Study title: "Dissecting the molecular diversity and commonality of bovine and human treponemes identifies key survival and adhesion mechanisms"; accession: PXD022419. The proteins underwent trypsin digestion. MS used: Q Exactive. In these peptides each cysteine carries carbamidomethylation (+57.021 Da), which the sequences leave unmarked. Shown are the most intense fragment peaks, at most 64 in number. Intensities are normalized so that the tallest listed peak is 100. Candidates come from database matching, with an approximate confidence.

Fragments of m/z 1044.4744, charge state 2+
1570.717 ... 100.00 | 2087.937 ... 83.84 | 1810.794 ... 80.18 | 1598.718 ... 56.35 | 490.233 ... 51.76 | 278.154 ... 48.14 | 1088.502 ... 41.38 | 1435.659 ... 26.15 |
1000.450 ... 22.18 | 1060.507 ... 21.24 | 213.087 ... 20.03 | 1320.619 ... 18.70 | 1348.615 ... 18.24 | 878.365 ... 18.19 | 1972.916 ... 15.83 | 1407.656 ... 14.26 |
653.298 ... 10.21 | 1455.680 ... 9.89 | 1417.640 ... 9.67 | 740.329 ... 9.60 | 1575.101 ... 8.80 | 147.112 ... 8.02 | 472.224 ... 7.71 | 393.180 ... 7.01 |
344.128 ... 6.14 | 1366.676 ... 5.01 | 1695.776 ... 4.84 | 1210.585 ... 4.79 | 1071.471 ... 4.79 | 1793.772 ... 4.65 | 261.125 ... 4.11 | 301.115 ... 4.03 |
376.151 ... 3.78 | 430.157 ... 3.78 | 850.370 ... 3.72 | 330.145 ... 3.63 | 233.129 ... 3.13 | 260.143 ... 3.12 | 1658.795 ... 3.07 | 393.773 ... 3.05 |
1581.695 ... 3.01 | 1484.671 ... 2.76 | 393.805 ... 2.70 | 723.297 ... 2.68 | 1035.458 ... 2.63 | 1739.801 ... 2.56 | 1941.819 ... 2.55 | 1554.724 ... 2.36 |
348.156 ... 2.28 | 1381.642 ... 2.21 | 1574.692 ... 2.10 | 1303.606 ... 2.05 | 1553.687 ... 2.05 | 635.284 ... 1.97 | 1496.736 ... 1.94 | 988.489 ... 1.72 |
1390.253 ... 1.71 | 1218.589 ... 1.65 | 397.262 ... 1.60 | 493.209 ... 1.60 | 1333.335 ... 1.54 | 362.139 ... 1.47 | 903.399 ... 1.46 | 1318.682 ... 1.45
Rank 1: DANEYERPLPYSYPDMK
Certainty: very strong, 99%
Other candidates: -
PTMs: none
Molecular formula: C93H134N22O31S
Error: +1.7 ppm
Matched intensity: 93%
Bond coverage: 13 of 16
Protein: Trigger factor (tig, A0AAE6M8H5)
Stretches of unproven order: A2-N3, Y5-E6, P8-L9
Interpreted peaks:
147.112	y1
213.087	internal-PD
260.143	y2-18
261.125	y2-17
278.154	y2
301.115	b3
330.145	internal-PYS-18
344.128	internal-PDM
348.156	internal-PYS
376.151	y3-17
393.180	y3
430.157	b4
472.224	y4-18
490.233	y4
635.284	y5-18
653.298	y5
723.297	y6-17
740.329	y6
850.370	a7
878.365	b7
903.399	y7
1000.450	y8
1035.458	precursor-18^2
1060.507	a9
1071.471	b9-17
1088.502	b9
1210.585	y10
1320.619	a11
1348.615	b11
1366.676	y11
1407.656	a12
1417.640	b12-18
1435.659	b12
1570.717	a13
1581.695	b13-17
1598.718	b13
1658.795	y13
1695.776	b14
1793.772	b15-17
1810.794	b15
1941.819	b16
1972.916	y16
2087.937	precursor